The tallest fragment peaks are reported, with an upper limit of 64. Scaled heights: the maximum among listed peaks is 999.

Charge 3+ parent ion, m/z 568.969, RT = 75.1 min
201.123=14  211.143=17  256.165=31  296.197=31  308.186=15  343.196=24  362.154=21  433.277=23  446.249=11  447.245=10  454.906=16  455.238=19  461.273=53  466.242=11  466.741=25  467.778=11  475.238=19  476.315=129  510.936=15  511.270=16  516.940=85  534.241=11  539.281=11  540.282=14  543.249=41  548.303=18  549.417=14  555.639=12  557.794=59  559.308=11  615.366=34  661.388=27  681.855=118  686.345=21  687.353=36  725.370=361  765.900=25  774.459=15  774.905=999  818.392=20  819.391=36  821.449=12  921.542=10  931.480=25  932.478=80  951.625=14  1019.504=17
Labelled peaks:
681.855  y11²⁺
725.370  y12²⁺
774.905  y13²⁺
516.940  y13³⁺
256.165  b3
343.196  b4
475.238  y8-NH3²⁺
765.900  y13-H2O²⁺
Candidates, best first:
  GVVSPWLEVDKNSFK, probability 0.90
PTMs: none
Chemical formula: C79H121N19O23
Calculated mass: 1703.8883 Da
Explained intensity: 63%
Backbone bonds with an ion: 3 of 14

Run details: Sample conditions: organism: acid mine drainage microbial community; material: biofilm; time: time point 0; setting: laboratory bioreactor, 40 °C, aerobic. Proteins were subjected to digestion with trypsin. Instrument = LTQ Orbitrap Velos; fragmentation = CID.